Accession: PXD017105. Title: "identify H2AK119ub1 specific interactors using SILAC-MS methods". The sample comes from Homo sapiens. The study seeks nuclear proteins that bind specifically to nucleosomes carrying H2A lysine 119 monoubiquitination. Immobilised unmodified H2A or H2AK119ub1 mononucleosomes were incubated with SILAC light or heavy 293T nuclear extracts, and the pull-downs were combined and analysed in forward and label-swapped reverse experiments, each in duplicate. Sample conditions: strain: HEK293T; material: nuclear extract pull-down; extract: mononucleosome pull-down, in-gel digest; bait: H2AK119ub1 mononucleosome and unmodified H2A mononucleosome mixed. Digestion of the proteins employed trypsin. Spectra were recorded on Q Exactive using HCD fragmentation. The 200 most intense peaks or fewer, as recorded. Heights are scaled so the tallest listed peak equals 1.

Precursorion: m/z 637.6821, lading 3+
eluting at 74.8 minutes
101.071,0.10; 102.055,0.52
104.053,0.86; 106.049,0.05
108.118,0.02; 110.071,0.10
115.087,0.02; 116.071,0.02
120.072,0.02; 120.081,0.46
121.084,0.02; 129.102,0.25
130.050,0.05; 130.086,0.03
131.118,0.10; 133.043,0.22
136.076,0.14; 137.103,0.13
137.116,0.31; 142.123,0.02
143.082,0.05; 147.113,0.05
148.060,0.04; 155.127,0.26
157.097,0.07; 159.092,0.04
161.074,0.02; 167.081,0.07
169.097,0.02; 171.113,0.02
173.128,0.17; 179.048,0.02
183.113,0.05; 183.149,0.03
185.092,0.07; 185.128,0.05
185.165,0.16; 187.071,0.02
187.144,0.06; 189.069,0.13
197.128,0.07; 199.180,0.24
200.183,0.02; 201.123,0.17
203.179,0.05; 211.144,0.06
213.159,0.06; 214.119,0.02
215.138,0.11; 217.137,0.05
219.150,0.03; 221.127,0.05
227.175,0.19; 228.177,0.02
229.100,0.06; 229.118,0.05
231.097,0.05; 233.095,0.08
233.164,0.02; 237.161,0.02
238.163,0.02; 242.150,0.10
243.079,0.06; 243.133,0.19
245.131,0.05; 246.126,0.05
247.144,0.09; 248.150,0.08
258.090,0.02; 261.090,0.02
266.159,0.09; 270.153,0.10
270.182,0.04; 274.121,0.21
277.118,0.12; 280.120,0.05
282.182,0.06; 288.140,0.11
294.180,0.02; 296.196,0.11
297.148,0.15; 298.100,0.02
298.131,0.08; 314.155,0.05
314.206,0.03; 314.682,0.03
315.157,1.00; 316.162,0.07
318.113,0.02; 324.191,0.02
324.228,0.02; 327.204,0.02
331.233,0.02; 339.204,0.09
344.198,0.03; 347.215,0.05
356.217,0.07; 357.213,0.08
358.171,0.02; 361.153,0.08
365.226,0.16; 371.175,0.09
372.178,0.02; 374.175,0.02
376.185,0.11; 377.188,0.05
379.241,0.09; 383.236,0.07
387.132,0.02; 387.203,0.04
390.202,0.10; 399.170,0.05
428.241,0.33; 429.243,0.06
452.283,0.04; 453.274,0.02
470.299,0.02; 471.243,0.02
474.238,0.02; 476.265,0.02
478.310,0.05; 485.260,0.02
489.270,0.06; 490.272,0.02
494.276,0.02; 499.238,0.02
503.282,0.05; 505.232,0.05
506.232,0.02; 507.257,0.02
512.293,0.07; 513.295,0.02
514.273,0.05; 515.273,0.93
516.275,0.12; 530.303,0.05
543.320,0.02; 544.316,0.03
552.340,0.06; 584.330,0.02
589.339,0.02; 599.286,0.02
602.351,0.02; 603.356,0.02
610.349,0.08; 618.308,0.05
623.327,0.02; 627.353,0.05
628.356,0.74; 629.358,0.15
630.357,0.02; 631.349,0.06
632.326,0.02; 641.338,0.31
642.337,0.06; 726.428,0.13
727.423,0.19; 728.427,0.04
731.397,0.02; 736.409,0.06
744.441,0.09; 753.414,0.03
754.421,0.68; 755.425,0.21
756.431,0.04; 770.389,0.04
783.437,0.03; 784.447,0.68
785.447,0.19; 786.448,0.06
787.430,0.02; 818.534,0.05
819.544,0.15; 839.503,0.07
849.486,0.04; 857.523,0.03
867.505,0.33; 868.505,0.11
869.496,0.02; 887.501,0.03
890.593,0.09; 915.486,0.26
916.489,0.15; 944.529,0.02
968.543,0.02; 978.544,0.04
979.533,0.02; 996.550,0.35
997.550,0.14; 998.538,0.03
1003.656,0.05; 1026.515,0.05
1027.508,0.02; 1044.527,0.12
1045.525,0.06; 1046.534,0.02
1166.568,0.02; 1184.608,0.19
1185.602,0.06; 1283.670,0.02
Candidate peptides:
* K(+8)EVFELLEMGVLSLC(cam)K(+8) | 0.99
Modifications: a heavy SILAC label on K1, carbamidomethylation on C15 and a heavy SILAC label on K16
Elemental formula: C73[13C]12H143N15[15N]4O25S2
Calculated monoisotopic mass: 1910.0228 Da
Precursor mass error: +0.9 ppm
Explained intensity: 76%
Cleavages seen: 14 of 15
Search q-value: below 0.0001
Protein match: Protein CMSS1 (CMSS1, Q9BQ75)
Protein positions: 255-270
Taxon: Homo sapiens
Observed mass: 1910.024 Da
Stretches of unproven order: K1-E2
Assignments:
155.127	y1
315.157	y2
428.241	y3
515.273	y4
628.356	y5
314.682	y5++
727.423	y6
784.447	y7
915.486	y8
1044.527	y9
516.275	y13+++
266.159	b2
365.226	b3
512.293	b4
641.338	b5
754.421	b6
867.505	b7
996.550	b8
1184.608	b10
1283.670	b11
137.116	y1-H2O
297.148	y2-H2O
298.131	y2-NH3
610.349	y5-H2O
1026.515	y9-H2O
347.215	b3-H2O
623.327	b5-H2O
736.409	b6-H2O
849.486	b7-H2O
978.544	b8-H2O
238.163	a2
726.428	a6
129.102	int. GV-CO
157.097	int. GV
161.074	int. MG-CO
173.128	int. LS-CO
183.113	int. LS-H2O
185.165	int. VL-CO
189.069	int. MG
199.180	int. LL-CO
201.123	int. LS
213.159	int. VL
215.138	int. EL-CO
219.150	int. VF-CO
227.175	int. LL
229.118	int. EV
233.095	int. EM-CO
243.079	int. EM-H2O
243.133	int. EL
246.126	int. LC(cam)-CO
247.144	int. VF
261.090	int. EM
270.182	int. GVL
274.121	int. LC(cam)
277.118	int. FE
296.196	int. LSL-H2O
314.206	int. LSL
318.113	int. EMG
356.217	int. ELL
357.213	int. GVLS
361.153	int. SLC(cam)
374.175	int. LEM
376.185	int. EVF
390.202	int. FEL
474.238	int. LSLC(cam)
485.260	int. ELLE
489.270	int. VFEL
503.282	int. FELL
505.232	int. EVFE
102.055	E immonium
104.053	M immonium
120.081	F immonium
133.043	C(cam) immonium
121.084	F immonium isotope
200.183	int. LL-CO isotope
228.177	int. LL isotope
316.162	y2 isotope
377.188	int. EVF isotope
429.243	y3 isotope
490.272	int. VFEL isotope
506.232	int. EVFE isotope
513.295	b4 isotope
629.358	y5 isotope
630.357	y5 2nd isotope
642.337	b5 isotope
728.427	y6 isotope
755.425	b6 isotope
756.431	b6 2nd isotope
785.447	y7 isotope
786.448	y7 2nd isotope
868.505	b7 isotope
916.489	y8 isotope
997.550	b8 isotope
1045.525	y9 isotope
1046.534	y9 2nd isotope
1185.602	b10 isotope